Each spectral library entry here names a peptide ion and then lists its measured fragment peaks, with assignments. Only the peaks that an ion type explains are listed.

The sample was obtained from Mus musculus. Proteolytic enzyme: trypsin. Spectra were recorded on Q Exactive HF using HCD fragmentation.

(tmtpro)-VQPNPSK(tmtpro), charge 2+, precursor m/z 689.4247
#1 212.104:8 "internal-PN"
#2 305.215:26 "intact tag"
#3 376.289:32 "a1"
#4 404.284:83 "b1"
#5 451.321:29 "y1"
#6 478.780:4 "y6-H2O 2+"
#7 504.348:12 "a2"
#8 532.343:76 "b2"
#9 538.354:9 "y2"
#10 617.396:4 "y3-H2O"
#11 635.407:100 "y3"
#12 680.911:5 "p-NH3 2+"
#13 715.445:6 "a4"
#14 732.425:4 "y4-NH3"
#15 743.440:33 "b4"
#16 749.451:14 "y4"
#17 846.504:69 "y5"
#18 956.552:11 "y6-H2O"
#19 957.536:23 "y6-NH3"
#20 974.563:5 "y6"
Match confidence: almost certain, 99%

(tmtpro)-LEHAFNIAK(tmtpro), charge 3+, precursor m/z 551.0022
#1 110.072:85 "immonium H"
#2 120.081:11 "immonium F"
#3 191.119:4 "internal-AF-CO"
#4 209.104:4 "internal-HA"
#5 219.113:3 "internal-AF"
#6 262.119:5 "internal-FN"
#7 267.110:3 "internal-EH"
#8 305.215:6 "intact tag"
#9 333.157:2 "internal-AFN"
#10 333.699:4 "b3-H2O 2+"
#11 342.705:100 "b3 2+"
#12 378.224:37 "b4 2+"
#13 390.304:2 "a1"
#14 418.299:13 "b1"
#15 451.321:22 "y1"
#16 451.758:6 "b5 2+"
#17 508.780:12 "b6 2+"
#18 519.348:5 "a2"
#19 522.359:40 "y2"
#20 547.344:91 "b2"
#21 635.444:9 "y3"
#22 656.408:5 "a3"
#23 684.403:13 "b3"
#24 749.488:8 "y4"
#25 755.441:5 "b4"
#26 896.557:4 "y5"
Match confidence: almost certain, 99%

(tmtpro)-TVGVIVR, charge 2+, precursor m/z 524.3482
#1 112.088:6 "immonium R-NH3"
#2 158.093:13 "y1-NH3"
#3 175.119:66 "y1"
#4 257.162:7 "y2-NH3"
#5 305.215:11 "intact tag"
#6 406.263:5 "b1"
#7 534.358:17 "a3"
#8 544.343:8 "b3-H2O"
#9 562.354:100 "b3"
#10 633.427:8 "a4"
#11 661.423:26 "b4"
#12 774.507:12 "b5"
Match confidence: highly likely, 95%

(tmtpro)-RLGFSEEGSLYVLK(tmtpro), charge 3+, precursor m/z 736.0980
#1 120.081:9 "immonium F"
#2 136.076:47 "immonium Y"
#3 305.215:23 "intact tag"
#4 451.321:100 "y1"
#5 497.787:6 "b6 2+"
#6 562.310:12 "b7 2+"
#7 564.406:83 "y2"
#8 590.819:19 "b8 2+"
#9 591.325:21 "b8 2+ 13C"
#10 625.332:25 "b9-H2O 2+"
#11 634.336:76 "b9 2+"
#12 663.475:44 "y3"
#13 681.874:8 "b10-H2O 2+"
#14 690.878:85 "b10 2+"
#15 772.410:65 "b11 2+"
#16 821.945:15 "b12 2+"
#17 826.538:22 "y4"
#18 1239.669:18 "a9"
#19 1267.664:27 "b9"
#20 1352.751:26 "a10"
#21 1380.749:15 "b10"
#22 1614.884:16 "y12-H2O"
#23 1727.971:5 "y13-H2O"
Match confidence: almost certain, 99%

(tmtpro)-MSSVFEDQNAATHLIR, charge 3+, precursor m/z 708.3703
#1 101.072:7 "immonium Q"
#2 102.056:10 "immonium E"
#3 110.072:13 "immonium H"
#4 120.081:100 "immonium F"
#5 175.120:26 "y1"
#6 239.114:5 "internal-TH"
#7 244.093:8 "internal-DQ"
#8 249.124:9 "internal-FE-CO"
#9 251.151:6 "internal-HL"
#10 269.677:6 "y4 2+"
#11 277.119:16 "internal-FE"
#12 288.204:12 "y2"
#13 352.199:5 "internal-THL"
#14 392.146:10 "internal-FED"
#15 401.288:15 "y3"
#16 423.236:5 "internal-ATHL"
#17 436.256:18 "b1"
#18 523.289:16 "b2"
#19 538.348:19 "y4"
#20 582.326:8 "a3"
#21 592.310:31 "b3-H2O"
#22 610.321:73 "b3"
#23 639.396:26 "y5"
#24 691.380:18 "b4-H2O"
#25 710.433:36 "y6"
#26 781.470:32 "y7"
#27 828.464:5 "a5"
#28 856.459:28 "b5"
#29 878.487:5 "y8-NH3"
#30 895.514:32 "y8"
#31 985.502:11 "b6"
#32 1006.546:18 "y9-NH3"
#33 1023.573:15 "y9"
#34 1100.529:14 "b7"
#35 1121.574:5 "y10-NH3"
#36 1138.600:14 "y10"
#37 1267.642:8 "y11"
Match confidence: almost certain, 99%